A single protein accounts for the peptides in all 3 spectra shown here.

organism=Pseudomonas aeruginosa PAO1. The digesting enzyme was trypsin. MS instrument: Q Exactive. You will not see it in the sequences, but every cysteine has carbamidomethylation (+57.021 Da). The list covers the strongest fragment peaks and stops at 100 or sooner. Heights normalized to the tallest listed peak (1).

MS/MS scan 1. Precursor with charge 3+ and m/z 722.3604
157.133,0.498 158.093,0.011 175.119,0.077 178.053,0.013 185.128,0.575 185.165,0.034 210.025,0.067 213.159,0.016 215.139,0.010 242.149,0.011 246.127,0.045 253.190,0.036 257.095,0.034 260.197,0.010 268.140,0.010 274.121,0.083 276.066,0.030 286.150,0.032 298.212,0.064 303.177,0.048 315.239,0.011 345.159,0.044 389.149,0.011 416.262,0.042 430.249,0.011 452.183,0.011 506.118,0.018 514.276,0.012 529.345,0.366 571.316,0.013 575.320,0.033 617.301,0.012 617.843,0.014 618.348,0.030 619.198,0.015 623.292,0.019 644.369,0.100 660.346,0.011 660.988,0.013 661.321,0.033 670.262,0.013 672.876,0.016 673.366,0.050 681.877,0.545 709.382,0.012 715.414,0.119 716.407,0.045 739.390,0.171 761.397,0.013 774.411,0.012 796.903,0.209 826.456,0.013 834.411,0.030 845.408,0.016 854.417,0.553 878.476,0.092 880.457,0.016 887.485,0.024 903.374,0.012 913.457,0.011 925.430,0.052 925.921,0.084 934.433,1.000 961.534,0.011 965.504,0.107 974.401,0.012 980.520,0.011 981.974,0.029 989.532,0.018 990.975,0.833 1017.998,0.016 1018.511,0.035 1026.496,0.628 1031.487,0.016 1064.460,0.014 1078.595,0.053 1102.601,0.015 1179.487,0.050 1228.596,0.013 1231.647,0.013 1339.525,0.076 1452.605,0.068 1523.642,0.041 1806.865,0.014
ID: IALCDDDQRLSYADLLQR
Estimated confidence: 99%
Alternatives: none in contention
Ions assigned: 175.119 y1, 303.177 y2, 416.262 y3, 529.345 y4, 644.369 y5, 715.414 y6, 878.476 y7, 965.504 y8, 1078.595 y9, 617.843 y10^2, 681.877 y11^2, 739.390 y12^2, 796.903 y13^2, 854.417 y14^2, 934.433 y15^2, 623.292 y15^3, 990.975 y16^2, 660.988 y16^3, 1026.496 y17^2, 185.128 b2, 298.212 b3, 158.093 y1-17, 286.150 y2-17, 672.876 y11-18^2, 673.366 y11-17^2, 845.408 y14-18^2, 925.430 y15-18^2, 925.921 y15-17^2, 981.974 y16-18^2, 157.133 a2, 242.149 int. LQ, 246.127 int. LC-28, 274.121 int. LC, 276.066 int. CD, 345.159 int. ALC, 389.149 int. LCD, 506.118 int. CDDD

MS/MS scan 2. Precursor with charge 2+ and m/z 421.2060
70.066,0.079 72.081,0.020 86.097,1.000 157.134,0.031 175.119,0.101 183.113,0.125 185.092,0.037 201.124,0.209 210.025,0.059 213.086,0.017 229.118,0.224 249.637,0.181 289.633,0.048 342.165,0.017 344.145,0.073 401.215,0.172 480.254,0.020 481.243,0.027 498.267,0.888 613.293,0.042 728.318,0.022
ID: LDDPPER
Estimated confidence: 99%
Alternatives: none in contention
Ions assigned: 175.119 y1, 401.215 y3, 498.267 y4, 249.637 y4^2, 613.293 y5, 728.318 y6, 229.118 b2, 344.145 b3, 480.254 y4-18, 481.243 y4-17, 201.124 a2, 185.092 int. DP-28, 213.086 int. DP, 70.066 imm(P), 86.097 imm(L/I)

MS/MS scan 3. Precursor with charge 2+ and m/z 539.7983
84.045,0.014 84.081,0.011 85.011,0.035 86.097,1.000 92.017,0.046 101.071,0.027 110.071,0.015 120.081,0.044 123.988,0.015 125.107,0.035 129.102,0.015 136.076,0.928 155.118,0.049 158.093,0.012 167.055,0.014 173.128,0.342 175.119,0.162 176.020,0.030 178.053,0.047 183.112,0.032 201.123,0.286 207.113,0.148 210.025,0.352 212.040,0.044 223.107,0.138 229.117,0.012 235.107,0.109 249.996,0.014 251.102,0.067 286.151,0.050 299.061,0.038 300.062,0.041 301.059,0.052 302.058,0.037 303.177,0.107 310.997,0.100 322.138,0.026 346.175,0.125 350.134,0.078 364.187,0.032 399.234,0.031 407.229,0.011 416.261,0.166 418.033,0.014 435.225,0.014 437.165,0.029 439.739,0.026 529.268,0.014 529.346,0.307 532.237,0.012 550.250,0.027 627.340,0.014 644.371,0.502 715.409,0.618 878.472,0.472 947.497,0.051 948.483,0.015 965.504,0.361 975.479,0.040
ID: LSYADLLQR
Estimated confidence: 99%
Alternatives: none in contention
Ions assigned: 175.119 y1, 303.177 y2, 416.261 y3, 529.346 y4, 644.371 y5, 715.409 y6, 878.472 y7, 439.739 y7^2, 965.504 y8, 201.123 b2, 364.187 b3, 435.225 b4, 550.250 b5, 158.093 y1-17, 286.151 y2-17, 399.234 y3-17, 627.340 y5-17, 947.497 y8-18, 948.483 y8-17, 183.112 b2-18, 346.175 b3-18, 532.237 b5-18, 173.128 a2, 407.229 a4, 207.113 int. YA-28, 223.107 int. SY-28, 229.117 int. DL, 235.107 int. YA, 251.102 int. SY, 322.138 int. SYA, 350.134 int. YAD, 437.165 int. SYAD, 84.045 imm(Q-17), 86.097 imm(L/I), 101.071 imm(Q), 136.076 imm(Y)

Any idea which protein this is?
Pyochelin synthase PchD (pchD, Q9HWG3).

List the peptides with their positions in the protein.
IALCDDDQRLSYADLLQR (51-68), LSYADLLQR (60-68), LDDPPER (352-358).

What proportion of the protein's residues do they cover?
5% (25 of 547 residues).